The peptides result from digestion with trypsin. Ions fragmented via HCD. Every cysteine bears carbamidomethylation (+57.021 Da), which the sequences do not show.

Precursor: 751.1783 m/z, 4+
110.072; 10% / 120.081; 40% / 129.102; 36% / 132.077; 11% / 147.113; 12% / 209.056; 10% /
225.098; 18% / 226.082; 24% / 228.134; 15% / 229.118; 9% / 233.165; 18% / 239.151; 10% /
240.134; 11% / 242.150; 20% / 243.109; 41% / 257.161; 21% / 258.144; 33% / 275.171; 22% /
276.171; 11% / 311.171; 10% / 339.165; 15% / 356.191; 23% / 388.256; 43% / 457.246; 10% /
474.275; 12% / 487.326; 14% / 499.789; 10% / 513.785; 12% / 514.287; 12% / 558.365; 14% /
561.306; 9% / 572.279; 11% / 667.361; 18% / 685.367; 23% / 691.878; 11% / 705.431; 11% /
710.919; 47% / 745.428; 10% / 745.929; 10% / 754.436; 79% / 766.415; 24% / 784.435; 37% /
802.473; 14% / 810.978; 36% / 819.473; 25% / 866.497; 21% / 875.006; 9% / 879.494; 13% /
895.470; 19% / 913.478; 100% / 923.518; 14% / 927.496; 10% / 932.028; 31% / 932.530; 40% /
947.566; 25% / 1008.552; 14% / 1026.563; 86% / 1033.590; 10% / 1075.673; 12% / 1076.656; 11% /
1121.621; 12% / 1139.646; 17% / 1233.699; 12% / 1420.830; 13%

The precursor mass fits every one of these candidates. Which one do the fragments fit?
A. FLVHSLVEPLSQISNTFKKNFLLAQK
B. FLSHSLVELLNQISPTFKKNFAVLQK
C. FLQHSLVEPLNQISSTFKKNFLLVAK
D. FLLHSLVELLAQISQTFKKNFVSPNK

B, FLSHSLVELLNQISPTFKKNFAVLQK.

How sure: 0.99
Fragment ions: 913.478 [b8] | 1026.563 [b9] | 754.436 [y13++] | 710.919 [y12++] | 388.256 [y3] | 243.109 [NQ internal] | 120.081 [Imm-F] | 932.530 [y16++ 13C] | 784.435 [b7] | 810.978 [y14++] | 129.102 [y1-H2O] | 258.144 [y2-NH3] | 932.028 [y16++] | 947.566 [y8] | 819.473 [y7] | 356.191 [LNQ internal] | 685.367 [b6] | 275.171 [y2] | 257.161 [y2-H2O] | 866.497 [y15-NH3++] | 242.150 [QI internal] | 895.470 [b8-H2O] | 667.361 [b6-H2O] | 233.165 [a2] | 225.098 [SH internal] | 1139.646 [b10] | 228.134 [LN internal] | 1008.552 [b9-H2O] | 558.365 [y5] | 923.518 [y16-NH3++] | 487.326 [y4] | 1420.830 [y12] | 147.113 [y1] | 514.287 [b9++ 13C] | 513.785 [b9++] | 474.275 [PTFK internal] | 276.171 [FK internal] | 572.279 [b5] | 705.431 [y6] | 745.929 [y13-NH3++] | 745.428 [y13-H2O++] | 110.072 [Imm-H] | 457.246 [b8++] | 875.006 [y15++] | 229.118 [VE internal]